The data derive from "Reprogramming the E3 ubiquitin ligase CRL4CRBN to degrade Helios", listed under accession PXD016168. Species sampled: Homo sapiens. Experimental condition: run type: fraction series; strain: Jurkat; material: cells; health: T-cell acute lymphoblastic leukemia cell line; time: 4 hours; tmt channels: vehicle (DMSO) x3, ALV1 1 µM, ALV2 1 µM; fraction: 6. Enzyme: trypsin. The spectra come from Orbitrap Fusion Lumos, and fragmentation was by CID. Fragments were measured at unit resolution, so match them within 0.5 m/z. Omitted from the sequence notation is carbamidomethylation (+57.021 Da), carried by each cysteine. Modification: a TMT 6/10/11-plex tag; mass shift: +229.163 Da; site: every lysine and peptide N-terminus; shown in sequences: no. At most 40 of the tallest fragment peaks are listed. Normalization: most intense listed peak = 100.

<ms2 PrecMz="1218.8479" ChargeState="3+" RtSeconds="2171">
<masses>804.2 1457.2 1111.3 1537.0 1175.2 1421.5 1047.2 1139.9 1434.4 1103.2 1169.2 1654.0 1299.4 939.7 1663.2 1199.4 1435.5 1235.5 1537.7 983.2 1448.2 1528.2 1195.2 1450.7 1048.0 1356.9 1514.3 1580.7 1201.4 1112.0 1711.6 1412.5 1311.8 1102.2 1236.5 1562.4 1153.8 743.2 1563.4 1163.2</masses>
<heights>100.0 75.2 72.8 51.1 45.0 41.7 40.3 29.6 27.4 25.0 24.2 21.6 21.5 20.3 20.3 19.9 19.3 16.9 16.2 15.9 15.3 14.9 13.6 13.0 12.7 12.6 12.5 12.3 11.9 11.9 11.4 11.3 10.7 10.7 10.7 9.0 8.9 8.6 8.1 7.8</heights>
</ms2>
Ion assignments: {"804.2": "b15^2", "1111.3": "b21^2", "1537.0": "b29^2", "1421.5": "b27^2", "1047.2": "b20^2", "1139.9": "b22^2", "1434.4": "y13", "1103.2": "y20^2", "1299.4": "b25^2", "939.7": "b18^2", "1435.5": "y13 iso1", "1235.5": "b11", "983.2": "b19^2", "1450.7": "b14", "1356.9": "b26^2", "1514.3": "y30^2", "1580.7": "b30^2", "1201.4": "y23-H2O^2", "1711.6": "b32^2", "1311.8": "y25^2", "1102.2": "b21-H2O^2", "1236.5": "b11 iso1", "1562.4": "y14", "1153.8": "y21^2", "743.2": "y6", "1563.4": "y14 iso1"}
Shortlist:
1) TPSLSSSGSSDGGTRPSSSQQGFGDDEACSM[Oxidation]DTN: near certain
Precursor error: +1.4 ppm | Explained intensity: 67% | Backbone bonds with an ion: 18 of 33 | From protein: Ubiquitin carboxyl-terminal hydrolase 4 (USP4, Q13107) | Location: 930-963 | Species: Homo sapiens | Observed mass: 3653.522 Da | Order not fixed by the main ion series: T1-L4, S5-S9, S10-D11, P16-S18, F23-D25, M31-D32, T33-N34